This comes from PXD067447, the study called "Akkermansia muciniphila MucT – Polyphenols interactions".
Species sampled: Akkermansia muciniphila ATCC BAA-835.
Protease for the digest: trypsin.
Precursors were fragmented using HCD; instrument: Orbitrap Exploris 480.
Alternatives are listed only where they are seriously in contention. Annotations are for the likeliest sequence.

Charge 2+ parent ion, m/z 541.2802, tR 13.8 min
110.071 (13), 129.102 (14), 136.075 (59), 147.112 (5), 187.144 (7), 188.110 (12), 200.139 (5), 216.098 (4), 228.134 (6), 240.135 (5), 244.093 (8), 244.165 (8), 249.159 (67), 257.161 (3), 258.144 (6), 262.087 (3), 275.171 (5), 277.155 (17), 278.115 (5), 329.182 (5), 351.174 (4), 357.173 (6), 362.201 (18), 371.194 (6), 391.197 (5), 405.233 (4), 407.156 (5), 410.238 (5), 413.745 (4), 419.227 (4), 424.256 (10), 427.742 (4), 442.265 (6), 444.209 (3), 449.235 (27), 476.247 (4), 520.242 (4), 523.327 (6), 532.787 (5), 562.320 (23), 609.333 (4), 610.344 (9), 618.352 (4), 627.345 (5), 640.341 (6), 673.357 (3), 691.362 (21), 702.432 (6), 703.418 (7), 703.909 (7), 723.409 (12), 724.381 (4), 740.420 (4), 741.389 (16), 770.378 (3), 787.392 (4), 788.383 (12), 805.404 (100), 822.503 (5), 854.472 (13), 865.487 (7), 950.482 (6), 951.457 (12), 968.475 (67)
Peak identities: 147.11 = y1 +K, 275.17 = y2 +Q, 362.20 = y3 +S, 449.24 = y4 +S, 562.32 = y5 +L, 691.36 = y6 +E, 805.40 = y7 +N, 968.48 = y8 +Y, 277.16 = b2 +IY, 391.20 = b3 +N, 520.24 = b4 +E, 129.10 = y1-H2O, 257.16 = y2-H2O, 258.14 = y2-NH3, 673.36 = y6-H2O, 787.39 = y7-H2O, 788.38 = y7-NH3, 249.16 = a2, 216.10 = int SQ, 244.09 = int NE, 278.12 = int YN, 407.16 = int YNE, 444.21 = int NELS, 136.08 = immonium Y
Hits:
1) IYNELSSQK (confidence 99%)
PTMs: none
Precursor error: +0.7 ppm
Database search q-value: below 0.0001
Source protein: Uncharacterized protein (Amuc_0126, B2ULS6)
Protein positions: 717-725
Species: Akkermansia muciniphila
Precursor neutral mass: 1080.546 Da
Order not shown by the fragments: none